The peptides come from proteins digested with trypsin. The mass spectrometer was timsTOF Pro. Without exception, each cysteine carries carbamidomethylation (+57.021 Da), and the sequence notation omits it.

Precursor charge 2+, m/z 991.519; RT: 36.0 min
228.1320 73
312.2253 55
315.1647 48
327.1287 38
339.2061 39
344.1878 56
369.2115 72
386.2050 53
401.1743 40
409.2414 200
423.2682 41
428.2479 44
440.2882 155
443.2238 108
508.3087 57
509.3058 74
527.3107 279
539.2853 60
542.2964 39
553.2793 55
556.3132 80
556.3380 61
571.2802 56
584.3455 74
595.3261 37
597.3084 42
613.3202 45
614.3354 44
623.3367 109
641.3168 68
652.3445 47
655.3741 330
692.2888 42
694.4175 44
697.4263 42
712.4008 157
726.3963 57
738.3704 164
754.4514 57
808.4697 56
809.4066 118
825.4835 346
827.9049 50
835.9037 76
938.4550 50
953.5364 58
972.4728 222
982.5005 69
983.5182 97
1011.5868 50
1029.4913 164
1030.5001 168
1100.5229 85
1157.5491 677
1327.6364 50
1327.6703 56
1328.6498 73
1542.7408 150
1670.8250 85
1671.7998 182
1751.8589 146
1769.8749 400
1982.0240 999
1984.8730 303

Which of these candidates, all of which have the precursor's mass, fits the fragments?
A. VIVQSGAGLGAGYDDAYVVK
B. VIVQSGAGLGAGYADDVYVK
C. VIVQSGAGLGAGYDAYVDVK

It is B, VIVQSGAGLGAGYADDVYVK. Count of matched b and y ions: 19 for A, 22 for B and 19 for C.

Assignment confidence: 0.99
Peak annotations: 1982.0240 = precursor, 1157.5491 = y11, 1769.8749 = y18, 825.4835 = b9, 655.3741 = b7, 527.3107 = b5, 972.4728 = y8, 409.2414 = y3, 1030.5001 = y9 13C, 738.3704 = y6, 1029.4913 = y9, 712.4008 = b8, 440.2882 = b4, 1542.7408 = y16, 1751.8589 = y18-H2O, 809.4066 = y7, 623.3367 = y5, 1100.5229 = y10, 1670.8250 = y17, 835.9037 = y17++, 509.3058 = b5-H2O, 584.3455 = b6, 228.1320 = internal VQ, 1328.6498 = y13 13C, 982.5005 = precursor-H2O++, 953.5364 = b11, 508.3087 = y4, 808.4697 = b9-NH3, 312.2253 = b3, 1327.6364 = y13, 315.1647 = internal VQS, 428.2479 = internal IVQS, 423.2682 = b4-NH3